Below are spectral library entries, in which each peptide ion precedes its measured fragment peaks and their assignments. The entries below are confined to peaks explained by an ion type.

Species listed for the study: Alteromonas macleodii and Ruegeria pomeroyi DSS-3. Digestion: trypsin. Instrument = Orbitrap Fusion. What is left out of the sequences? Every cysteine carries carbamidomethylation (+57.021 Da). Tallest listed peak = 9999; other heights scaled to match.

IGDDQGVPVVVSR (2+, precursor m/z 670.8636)
171.112 = 589 "b2"
173.056 = 274 "internal GD"
175.119 = 1177 "y1"
231.061 = 223 "internal DD"
244.092 = 712 "internal DQ"
262.151 = 724 "y2"
286.139 = 746 "b3"
288.082 = 478 "internal GDD"
296.196 = 610 "internal VPV"
301.114 = 472 "internal DQG"
361.218 = 709 "y3"
383.154 = 286 "b4-H2O"
395.267 = 304 "internal VPVV"
400.182 = 422 "internal DQGV"
401.166 = 854 "b4"
416.140 = 715 "internal GDDQ"
460.288 = 588 "y4"
559.351 = 273 "y5"
568.236 = 236 "b6-H2O"
569.219 = 299 "b6-NH3"
586.244 = 222 "b6"
656.407 = 9999 "y6"
667.302 = 247 "b7-H2O"
755.476 = 602 "y7"
812.497 = 3044 "y8"
923.529 = 451 "y9-NH3"
940.560 = 804 "y9"
1055.588 = 503 "y10"
1227.636 = 735 "y12"
How sure: 0.99

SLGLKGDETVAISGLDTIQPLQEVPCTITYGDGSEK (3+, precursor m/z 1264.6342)
183.150 = 682 "internal PL-CO"
211.144 = 555 "internal PL"
242.150 = 364 "internal IQ"
258.109 = 745 "internal QE"
258.145 = 1188 "b3"
339.202 = 1774 "internal IQP"
357.178 = 806 "internal QEV"
359.140 = 586 "internal PCT"
373.173 = 928 "internal SGLD"
420.210 = 1254 "y4"
468.246 = 2588 "internal PLQE"
536.290 = 572 "b11 2+"
567.311 = 1280 "internal PLQEV"
592.256 = 2268 "y6"
664.298 = 755 "y12 2+"
755.314 = 1123 "y7"
800.408 = 563 "b8"
829.434 = 604 "b17 2+"
856.366 = 2439 "y8"
901.465 = 774 "b9"
969.462 = 662 "y9"
1000.528 = 1210 "b10"
1070.501 = 838 "y10"
1071.566 = 1623 "b11"
1184.649 = 1842 "b12"
1271.684 = 785 "b13"
1327.583 = 9999 "y12"
1426.651 = 1355 "y13"
1555.701 = 809 "y14"
1770.960 = 582 "b18"
1893.885 = 2285 "y17"
1899.007 = 1182 "b19"
How sure: 0.99